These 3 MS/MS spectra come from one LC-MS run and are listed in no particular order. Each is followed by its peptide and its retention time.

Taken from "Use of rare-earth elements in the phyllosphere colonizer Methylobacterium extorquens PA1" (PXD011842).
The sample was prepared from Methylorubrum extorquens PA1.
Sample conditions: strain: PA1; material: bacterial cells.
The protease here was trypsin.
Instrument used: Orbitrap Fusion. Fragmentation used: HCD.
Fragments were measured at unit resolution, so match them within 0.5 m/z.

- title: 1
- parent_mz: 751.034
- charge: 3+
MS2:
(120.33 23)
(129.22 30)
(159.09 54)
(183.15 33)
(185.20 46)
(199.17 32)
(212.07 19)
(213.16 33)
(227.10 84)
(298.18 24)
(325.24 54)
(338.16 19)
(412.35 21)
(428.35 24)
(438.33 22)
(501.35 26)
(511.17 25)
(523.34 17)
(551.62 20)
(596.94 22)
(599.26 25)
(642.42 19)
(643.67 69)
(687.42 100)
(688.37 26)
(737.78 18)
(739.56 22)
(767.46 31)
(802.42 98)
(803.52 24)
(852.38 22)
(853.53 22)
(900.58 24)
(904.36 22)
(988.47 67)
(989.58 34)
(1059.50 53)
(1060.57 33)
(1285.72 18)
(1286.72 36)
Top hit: VLGSVGEPINPEAWDWYYR
Probability correct: 99%
Assignments: y_2 at 338.16, y_3 at 501.35, y_4 at 687.42, y_5 at 802.42, y_6 at 988.47, y_7 at 1059.50, y_9 at 1285.72, y_9 2+ at 643.67, b_2 at 213.16, b_7 at 642.42, b_8 at 739.56, b_9 at 852.38, b_12 2+ at 596.94, b_5-H2O at 438.33, b_11-H2O 2+ at 523.34, a_2 at 185.20, a_5 at 428.35, imm. W at 159.09, y_4 isotope at 688.37, y_5 isotope at 803.52, y_6 isotope at 989.58, y_7 isotope at 1060.57
Elution time: 94.7 minutes

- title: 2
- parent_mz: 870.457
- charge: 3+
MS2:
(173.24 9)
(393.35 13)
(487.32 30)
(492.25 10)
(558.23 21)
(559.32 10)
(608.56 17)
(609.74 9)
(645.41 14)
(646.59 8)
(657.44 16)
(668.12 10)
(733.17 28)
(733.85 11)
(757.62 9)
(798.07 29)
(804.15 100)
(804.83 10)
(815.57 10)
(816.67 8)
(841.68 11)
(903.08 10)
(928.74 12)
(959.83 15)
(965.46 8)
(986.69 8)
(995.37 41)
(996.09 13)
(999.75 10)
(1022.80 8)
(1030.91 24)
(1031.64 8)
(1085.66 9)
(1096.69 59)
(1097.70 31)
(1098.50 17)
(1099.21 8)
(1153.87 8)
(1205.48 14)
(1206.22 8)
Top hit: SLPDHAAIQLNDTHPAIAVPELMR
Probability correct: 99%
Assignments: y_5 at 645.41, y_7 at 815.57, y_8 at 928.74, y_9 at 999.75, y_10 at 1096.69, y_12 2+ at 668.12, y_16 2+ at 903.08, y_17 2+ at 959.83, y_18 2+ at 995.37, y_19 2+ at 1030.91, y_20 2+ at 1099.21, y_20 3+ at 733.17, y_22 2+ at 1205.48, y_22 3+ at 804.15, b_14 2+ at 757.62, b_20 2+ at 1031.64, b_20-H2O 2+ at 1022.80, a_2 at 173.24, b_16 2+ or y_23 3+ at 841.68, y_10 isotope at 1097.70
Elution time: 70.7 minutes

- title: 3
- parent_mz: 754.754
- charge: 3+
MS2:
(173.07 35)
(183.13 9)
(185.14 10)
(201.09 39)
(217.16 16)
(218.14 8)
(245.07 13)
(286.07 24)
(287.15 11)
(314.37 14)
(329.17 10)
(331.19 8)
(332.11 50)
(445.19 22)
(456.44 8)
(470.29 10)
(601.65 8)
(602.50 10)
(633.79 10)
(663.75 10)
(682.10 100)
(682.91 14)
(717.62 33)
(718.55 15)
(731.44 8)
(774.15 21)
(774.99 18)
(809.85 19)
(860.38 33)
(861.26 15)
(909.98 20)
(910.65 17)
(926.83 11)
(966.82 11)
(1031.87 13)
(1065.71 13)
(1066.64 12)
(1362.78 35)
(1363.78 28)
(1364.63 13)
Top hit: SLMLVTALAPSIGYDKAAEIAK
Probability correct: 99%
Assignments: y_2 at 218.14, y_3 at 331.19, y_6 at 602.50, y_10 at 1065.71, y_12 2+ at 633.79, y_13 at 1362.78, y_13 2+ at 682.10, y_14 2+ at 717.62, y_15 2+ at 774.15, y_16 2+ at 809.85, y_17 2+ at 860.38, y_18 2+ at 909.98, y_20 2+ at 1031.87, b_2 at 201.09, b_3 at 332.11, b_4 at 445.19, b_19 2+ at 966.82, b_2-H2O at 183.13, a_2 at 173.07, y_13 isotope at 1363.78
Elution time: 83.3 minutes